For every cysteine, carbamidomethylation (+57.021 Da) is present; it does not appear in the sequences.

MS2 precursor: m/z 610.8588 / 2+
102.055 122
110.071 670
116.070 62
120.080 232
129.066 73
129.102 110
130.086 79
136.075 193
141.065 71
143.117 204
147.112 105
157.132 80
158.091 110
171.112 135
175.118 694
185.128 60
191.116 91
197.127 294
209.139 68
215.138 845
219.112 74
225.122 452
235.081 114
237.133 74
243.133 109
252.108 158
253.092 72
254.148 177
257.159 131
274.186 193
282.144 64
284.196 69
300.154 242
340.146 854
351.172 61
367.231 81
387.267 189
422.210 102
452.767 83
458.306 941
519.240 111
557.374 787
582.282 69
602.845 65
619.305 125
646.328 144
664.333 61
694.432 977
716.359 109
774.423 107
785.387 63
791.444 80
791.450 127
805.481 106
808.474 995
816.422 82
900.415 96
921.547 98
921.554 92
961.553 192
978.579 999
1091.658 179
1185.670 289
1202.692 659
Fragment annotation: 175.118 is y1 +R; 274.186 is y2 +V; 387.267 is y3 +I; 458.306 is y4 +A; 557.374 is y5 +V; 694.432 is y6 +H; 808.474 is y7 +N; 921.554 is y8 +L; 978.579 is y9 +G; 1091.658 is y10 +L; 243.133 is b2 +EL; 300.154 is b3 +G; 664.333 is b6 +LNH; 158.091 is y1-17; 257.159 is y2-17; 791.450 is y7-17; 452.767 is y8-17^2; 961.553 is y9-17; 225.122 is b2-18; 282.144 is b3-18; 646.328 is b6-18; 102.055 is a1; 215.138 is a2; 143.117 is int LG-28; 157.132 is int AI-28; 171.112 is int LG; 185.128 is int AI; 209.139 is int HV-28; 237.133 is int HV; 252.108 is int NH; 284.196 is int LGL; 422.210 is int GLNH; 110.071 is H immonium
Proposed sequence: ELGLNHVAIVR
Chance of being right: 99%
Mods: none
Calculated monoisotopic mass: 1219.7037 Da
Residues whose order the peaks leave open: none

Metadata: Digestion: trypsin. MS used: Q Exactive. The peak lists were processed by MaxQuant, which moves fragments of known charge to their 1+ m/z.